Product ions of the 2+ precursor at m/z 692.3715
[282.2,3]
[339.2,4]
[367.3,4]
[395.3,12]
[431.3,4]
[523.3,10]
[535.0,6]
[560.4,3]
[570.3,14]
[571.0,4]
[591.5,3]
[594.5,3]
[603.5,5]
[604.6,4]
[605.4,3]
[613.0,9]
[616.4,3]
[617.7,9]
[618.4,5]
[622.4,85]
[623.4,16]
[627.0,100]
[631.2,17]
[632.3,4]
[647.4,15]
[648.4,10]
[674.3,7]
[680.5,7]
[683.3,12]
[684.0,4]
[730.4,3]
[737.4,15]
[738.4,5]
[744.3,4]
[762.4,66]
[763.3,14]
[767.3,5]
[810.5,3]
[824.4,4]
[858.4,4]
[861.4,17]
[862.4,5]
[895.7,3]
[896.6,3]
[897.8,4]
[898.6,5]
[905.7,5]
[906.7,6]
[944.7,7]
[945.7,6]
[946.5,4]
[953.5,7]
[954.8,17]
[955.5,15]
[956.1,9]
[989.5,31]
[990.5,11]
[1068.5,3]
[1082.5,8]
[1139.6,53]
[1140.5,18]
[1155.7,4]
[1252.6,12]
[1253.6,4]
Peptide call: ALPIQVDSEEGLL, 0.99
Mods: none | Intensity explained: 58% | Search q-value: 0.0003 | Species: Homo sapiens | Precursor neutral mass: 1382.728 Da | Termini: one end was not made by the enzyme | Residues whose order the peaks leave open: A1-P3
What each peak is:
  622.4 b6+
  762.4 y7+
  1139.6 b11+
  989.5 y9+
  1140.5 b11+ M+1
  861.4 y8+
  623.4 b6+ M+1
  737.4 b7+
  647.4 y6+
  763.3 y7+ M+1
  1252.6 b12+
  395.3 b4+
  683.3 precursor-H2O++
  990.5 y9+ M+1
  523.3 b5+
  1082.5 b10+
  953.5 b9+
  738.4 b7+ M+1
  862.4 y8+ M+1
  1253.6 b12+ M+1
  824.4 b8+
  744.3 y7-H2O+
  431.3 y4+
  367.3 a4+
  282.2 b3+
  560.4 y5+

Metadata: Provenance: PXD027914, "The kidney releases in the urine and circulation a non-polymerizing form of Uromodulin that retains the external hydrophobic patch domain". Species sampled: Homo sapiens. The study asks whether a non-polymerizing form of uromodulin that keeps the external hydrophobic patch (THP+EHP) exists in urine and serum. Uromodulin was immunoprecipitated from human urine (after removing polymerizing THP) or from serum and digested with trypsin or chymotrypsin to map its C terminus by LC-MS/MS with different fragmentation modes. Sample conditions: method: Orbitrap Fusion Lumos, chymotrypsin digest, CID. The digest was prepared with chymotrypsin. Peptide fragmentation: CID. Fragment m/z values are accurate only to about 0.5.